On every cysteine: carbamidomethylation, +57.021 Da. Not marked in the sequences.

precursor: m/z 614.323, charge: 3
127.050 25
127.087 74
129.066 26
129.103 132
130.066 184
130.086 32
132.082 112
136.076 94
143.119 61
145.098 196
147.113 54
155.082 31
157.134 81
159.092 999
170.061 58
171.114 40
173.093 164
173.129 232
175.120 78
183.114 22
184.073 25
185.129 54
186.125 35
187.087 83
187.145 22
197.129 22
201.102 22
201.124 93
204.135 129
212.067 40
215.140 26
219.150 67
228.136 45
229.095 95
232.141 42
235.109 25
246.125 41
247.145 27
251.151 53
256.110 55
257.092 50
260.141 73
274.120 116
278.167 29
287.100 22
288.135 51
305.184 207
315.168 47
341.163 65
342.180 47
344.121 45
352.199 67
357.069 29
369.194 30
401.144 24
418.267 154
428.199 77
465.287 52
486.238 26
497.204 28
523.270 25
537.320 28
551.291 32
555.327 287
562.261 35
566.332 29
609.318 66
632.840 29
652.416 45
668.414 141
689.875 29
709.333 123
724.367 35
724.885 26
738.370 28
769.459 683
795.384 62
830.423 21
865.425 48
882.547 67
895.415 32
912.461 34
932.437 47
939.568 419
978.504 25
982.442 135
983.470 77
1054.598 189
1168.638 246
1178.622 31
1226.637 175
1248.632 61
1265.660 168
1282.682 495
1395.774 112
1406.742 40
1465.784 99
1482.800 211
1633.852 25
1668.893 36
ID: ATWSINNDGITLHLTGK - 99%
Mods: none
Formula: C81H129N23O26
Calculated monoisotopic mass: 1839.9479 Da
Bond coverage: 15 of 16
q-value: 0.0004
Stretches of unproven order: A1-T2
Identified fragments: {"y1": 147.113, "y2": 204.135, "y3": 305.184, "y4": 418.267, "y5": 555.327, "y5 2+": 278.167, "y6": 668.414, "y7": 769.459, "y8": 882.547, "y9": 939.568, "y10": 1054.598, "y11": 1168.638, "y12": 1282.682, "y13": 1395.774, "y14": 1482.800, "y15": 1668.893, "b2": 173.093, "y1-H2O": 129.103, "y1-NH3": 130.086, "y2-H2O": 186.125, "y4-NH3 2+": 201.124, "y5-H2O": 537.320, "y12-NH3": 1265.660, "y12-H2O 2+": 632.840, "y13-NH3 2+": 689.875, "y14-NH3": 1465.784, "b2-H2O": 155.082, "b3-H2O": 341.163, "b4-H2O": 428.199, "a2": 145.098, "int GI-CO": 143.119, "int GI": 171.114, "int IT-CO": 187.145, "int IT-H2O": 197.129, "int NN-CO": 201.102, "int IT": 215.140, "int IN": 228.136, "int NN": 229.095, "int WS-CO": 246.125, "int LH": 251.151, "int WS-H2O": 256.110, "int TW-CO": 260.141, "int WS": 274.120, "int NDG": 287.100, "int TW": 288.135, "int SIN": 315.168, "int INN": 342.180, "int NND": 344.121, "int TLH": 352.199, "int NNDG": 401.144, "int ITLH": 465.287, "W immonium": 159.092}

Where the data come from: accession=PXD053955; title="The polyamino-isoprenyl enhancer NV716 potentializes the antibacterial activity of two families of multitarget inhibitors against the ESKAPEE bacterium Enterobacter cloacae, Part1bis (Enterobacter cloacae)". Origin (species): Enterobacter cloacae. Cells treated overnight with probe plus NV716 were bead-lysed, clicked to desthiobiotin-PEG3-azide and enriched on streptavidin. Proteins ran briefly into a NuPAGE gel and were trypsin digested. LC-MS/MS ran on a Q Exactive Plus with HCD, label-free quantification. Sample conditions: strain: ATCC 23355; material: cell lysate; extract: streptavidin enrichment of click-labelled proteins. Digested with trypsin. Data were collected on Q Exactive Plus. Multiply charged fragments may be listed at their singly charged m/z, since the data were charge-deconvoluted.